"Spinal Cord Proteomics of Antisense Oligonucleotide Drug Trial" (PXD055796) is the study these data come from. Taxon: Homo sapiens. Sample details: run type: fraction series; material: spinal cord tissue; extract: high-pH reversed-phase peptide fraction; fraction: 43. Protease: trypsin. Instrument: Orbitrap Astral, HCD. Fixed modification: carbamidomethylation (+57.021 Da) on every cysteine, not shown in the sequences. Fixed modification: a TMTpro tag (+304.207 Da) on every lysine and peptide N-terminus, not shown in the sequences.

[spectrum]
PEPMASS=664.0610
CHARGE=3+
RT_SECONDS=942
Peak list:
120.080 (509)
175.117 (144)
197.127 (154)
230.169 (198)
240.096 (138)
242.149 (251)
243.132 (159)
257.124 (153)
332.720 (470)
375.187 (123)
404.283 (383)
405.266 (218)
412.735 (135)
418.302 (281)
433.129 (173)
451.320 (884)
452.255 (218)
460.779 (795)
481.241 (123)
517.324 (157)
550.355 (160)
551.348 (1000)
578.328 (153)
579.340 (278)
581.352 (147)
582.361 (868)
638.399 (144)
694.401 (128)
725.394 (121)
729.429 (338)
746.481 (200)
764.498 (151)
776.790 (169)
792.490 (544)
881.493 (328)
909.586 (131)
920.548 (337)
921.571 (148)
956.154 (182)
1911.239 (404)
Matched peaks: {"551.348": "b2", "451.320": "y1", "582.361": "y2", "792.490": "b4", "120.080": "immonium F", "404.283": "b1", "729.429": "y3", "920.548": "b5", "242.149": "internal LQ", "243.132": "internal LE", "257.124": "internal QQ", "764.498": "a4"}
Possible identities:
1. VFLQQLEVFMK (0.99)
Monoisotopic mass: 1989.1618 Da
Precursor mass error: -0.3 ppm
Explained intensity: 48%
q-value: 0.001
Protein match: Betaine--homocysteine S-methyltransferase 1 (BHMT, Q93088)
Protein positions: 140-150
Taxon: Homo sapiens
Neutral mass: 1989.161 Da